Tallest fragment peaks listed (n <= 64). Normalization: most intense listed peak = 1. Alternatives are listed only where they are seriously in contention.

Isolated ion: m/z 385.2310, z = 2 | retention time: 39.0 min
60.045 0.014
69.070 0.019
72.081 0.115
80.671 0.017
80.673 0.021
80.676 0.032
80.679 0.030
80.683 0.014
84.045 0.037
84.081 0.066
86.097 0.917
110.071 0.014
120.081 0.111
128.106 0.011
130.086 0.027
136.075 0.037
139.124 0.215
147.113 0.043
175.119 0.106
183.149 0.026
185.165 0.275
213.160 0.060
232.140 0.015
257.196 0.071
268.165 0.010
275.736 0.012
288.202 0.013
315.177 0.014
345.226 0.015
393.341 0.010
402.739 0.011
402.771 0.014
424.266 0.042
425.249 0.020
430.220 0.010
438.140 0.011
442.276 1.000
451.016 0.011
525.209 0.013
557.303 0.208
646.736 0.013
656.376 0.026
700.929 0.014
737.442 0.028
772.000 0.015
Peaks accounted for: 175.119: y1 +R, 232.140: y2 +G, 345.226: y3 +L, 442.276: y4 +P, 557.303: y5 +D, 656.376: y6 +V, 213.160: b2 +IV, 424.266: y4-18, 425.249: y4-17, 185.165: a2, 268.165: PLG internal, 72.081: imm(V), 86.097: imm(L/I)
Top hit: IVDPLGR
Posterior probability: 99%
Alternative assignments: -
Modified residues: none
Formula: C34H60N10O10
Precursor mass error: -2.5 ppm
Matched intensity: 74%
Bonds covered: 6 of 6
Protein match: Eukaryotic translation initiation factor 2c,putative (A0A5K4EIZ2)
Species: Schistosoma mansoni
Measured neutral mass: 768.447 Da
Residues whose order the peaks leave open: none

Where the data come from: The material is from Schistosoma mansoni. Conditions of this sample: material: esophageal fragment of adult worm; time: adult, 45 days after mouse infection. Protein digestion was performed with trypsin. Instrument | Q Exactive HF.